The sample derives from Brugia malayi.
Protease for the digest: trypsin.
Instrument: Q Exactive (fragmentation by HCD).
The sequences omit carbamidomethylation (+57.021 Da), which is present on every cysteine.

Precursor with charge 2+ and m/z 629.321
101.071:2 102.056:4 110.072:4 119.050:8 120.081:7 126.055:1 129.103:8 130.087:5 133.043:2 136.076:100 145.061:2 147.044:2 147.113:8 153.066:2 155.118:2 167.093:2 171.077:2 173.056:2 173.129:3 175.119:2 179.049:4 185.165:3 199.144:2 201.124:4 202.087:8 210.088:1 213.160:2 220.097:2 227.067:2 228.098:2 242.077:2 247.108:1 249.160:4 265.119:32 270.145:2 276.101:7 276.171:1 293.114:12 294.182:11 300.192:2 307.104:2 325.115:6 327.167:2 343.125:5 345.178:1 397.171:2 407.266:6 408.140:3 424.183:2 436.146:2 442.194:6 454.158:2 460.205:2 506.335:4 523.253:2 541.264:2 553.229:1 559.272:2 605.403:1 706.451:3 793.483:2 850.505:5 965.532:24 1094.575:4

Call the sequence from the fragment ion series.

The precursor's neutral mass is 1256.627 Da, given m/z 629.321 and charge 2+.

The y series is read from the C-terminus and starts from water plus a proton (19.018):
y1 147.113: +128.095 = K
y2 294.182: +147.069 = F
y3 407.266: +113.084 = L/I
y4 506.335: +99.069 = V
y5 605.403: +99.068 = V
y6 706.451: +101.048 = T
y7 793.483: +87.032 = S
y8 850.505: +57.022 = G
y9 965.532: +115.027 = a gap consistent with D
y10 1094.575: +129.043 = E
From the last y ion up to MH+: 163.06 = Y

b fragments, read from the N-terminus, starting with one proton (1.007):
b2 293.114: +292.107 = a gap that could be E + Y
b3 408.140: +115.026 = a gap consistent with D

Sequence with mass gaps: YE<gap 115.026>GSTVVLFK. Any L could be I.

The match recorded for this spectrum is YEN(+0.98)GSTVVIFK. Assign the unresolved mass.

Gap 115.026 -> N(+0.98) (115.027)
Total: 1256.629 Da calculated, 1256.627 Da from the precursor.

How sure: confident
Identified fragments: y1 147.113; y2 294.182; y3 407.266; y4 506.335; y5 605.403; y6 706.451; y7 793.483; y8 850.505; y9 965.532; y10 1094.575; b2 293.114; b3 408.140; y1-18 129.103; y1-17 130.087; y2-18 276.171; a2 265.119; int GS 145.061; int N(+0.98)G 173.056; int TV-28 173.129; int VI-28 185.165; int VV 199.144; int TV 201.124; int VI 213.160; int TVV 300.192; int GSTV 345.178; immonium E 102.056; immonium F 120.081; immonium Y 136.076